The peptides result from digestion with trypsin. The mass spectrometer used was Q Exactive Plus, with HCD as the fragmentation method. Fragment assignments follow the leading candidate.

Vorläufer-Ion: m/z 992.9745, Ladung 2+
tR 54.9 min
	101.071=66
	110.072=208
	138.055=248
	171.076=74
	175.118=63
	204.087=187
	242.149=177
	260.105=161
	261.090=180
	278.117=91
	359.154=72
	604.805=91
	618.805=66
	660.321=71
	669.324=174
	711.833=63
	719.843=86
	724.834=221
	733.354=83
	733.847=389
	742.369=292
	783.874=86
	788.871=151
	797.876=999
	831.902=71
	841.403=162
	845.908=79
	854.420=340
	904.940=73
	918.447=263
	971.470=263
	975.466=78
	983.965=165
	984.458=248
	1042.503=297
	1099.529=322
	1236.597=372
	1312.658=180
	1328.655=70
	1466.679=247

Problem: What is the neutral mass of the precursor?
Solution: Taking the proton mass 1.00728 off the m/z and then multiplying by 2 gives 1983.934 Da.

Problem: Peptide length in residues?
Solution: A total of 17 residues.

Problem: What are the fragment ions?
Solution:
y2+	278.117
b8+	971.470
b9+	1042.503
b10+	1099.529
b11+	1236.597
b11++	618.805
b12++	669.324
b13+	1466.679
b13++	733.847
b14++	797.876
b15++	854.420
b16++	918.447
y2-H2O+	260.105
y2-NH3+	261.090
b12-H2O++	660.321
b13-H2O++	724.834
b14-H2O++	788.871
b15-NH3++	845.908
precursor-H2O++	983.965
precursor-NH3++	984.458
int QL	242.149
int TEQ	359.154
imm(Q)	101.071
imm(H)	110.072

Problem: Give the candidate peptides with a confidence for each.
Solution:
#1 TEELNREVAGHTEQLQM - 0.99

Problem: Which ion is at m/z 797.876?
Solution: Assignment for m/z 797.876: b14++, i.e. the first 14 residues (TEELNREVAGHTEQ), charge 2+.

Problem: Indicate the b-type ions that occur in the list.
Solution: b8, b9, b10, b11, b12, b13, b14, b15 and b16.

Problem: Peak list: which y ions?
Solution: y2.